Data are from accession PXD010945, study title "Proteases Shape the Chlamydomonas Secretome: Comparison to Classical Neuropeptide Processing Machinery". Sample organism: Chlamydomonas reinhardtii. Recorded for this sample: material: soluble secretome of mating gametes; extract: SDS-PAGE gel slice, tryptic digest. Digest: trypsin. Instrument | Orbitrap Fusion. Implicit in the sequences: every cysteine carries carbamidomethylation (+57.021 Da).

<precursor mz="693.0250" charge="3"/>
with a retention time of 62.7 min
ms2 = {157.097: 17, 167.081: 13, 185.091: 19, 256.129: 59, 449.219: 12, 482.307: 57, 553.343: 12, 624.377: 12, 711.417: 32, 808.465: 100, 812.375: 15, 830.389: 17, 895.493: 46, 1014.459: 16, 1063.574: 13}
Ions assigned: 482.31 [y4], 553.34 [y5 +A], 624.38 [y6 +A], 711.42 [y7 +S], 808.47 [y8 +P], 895.49 [y9 +S], 1063.57 [y11 +PA], 830.39 [b9], 1014.46 [b11 +PS], 812.38 [b9-H2O], 157.10 [int(PS-CO)], 167.08 [int(PS-H2O)], 185.09 [int(PS)], 256.13 [int(PSA)]
Assignment: TPSSTPSATPSPASPSAAPPLR
Certainty: 90%
Formula: C89H145N25O32
Backbone bonds with an ion: 8 of 21
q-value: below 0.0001